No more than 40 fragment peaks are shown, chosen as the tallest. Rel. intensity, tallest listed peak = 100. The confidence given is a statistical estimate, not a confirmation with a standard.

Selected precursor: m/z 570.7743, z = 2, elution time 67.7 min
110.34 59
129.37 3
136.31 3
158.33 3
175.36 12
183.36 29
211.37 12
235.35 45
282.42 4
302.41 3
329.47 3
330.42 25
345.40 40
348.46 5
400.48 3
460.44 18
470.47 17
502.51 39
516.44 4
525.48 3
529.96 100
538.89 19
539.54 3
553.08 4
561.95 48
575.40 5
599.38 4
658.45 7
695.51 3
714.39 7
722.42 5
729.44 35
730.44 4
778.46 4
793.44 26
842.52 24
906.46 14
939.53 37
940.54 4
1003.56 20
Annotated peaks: 175.36 y1 +R, 345.40 y3 +GL, 460.44 y4 +D, 575.40 y5 +D, 722.42 y6 +M[+15.9949], 793.44 y7 +A, 906.46 y8 +I, 1003.56 y9 +P, 502.51 y9^2, 235.35 b2 +HP, 348.46 b3 +I, 158.33 y1-NH3, 330.42 b3-H2O, 778.46 b7-H2O, 561.95 precursor-H2O^2
Peptide matches:
* HPIAM[+15.9949]DDGLR, 99%
Formula: C47H77N15O16S | Share of listed intensity explained: 44% | Bonds covered: 8 of 9 | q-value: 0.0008 | Precursor neutral mass: 1139.534 Da | Specificity: one end was not made by the enzyme

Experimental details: The sample material stems from Salmonella phage SPN3US. enzyme=trypsin. MS used: Orbitrap Fusion Lumos. Expect fragment mass errors of up to 0.5 m/z.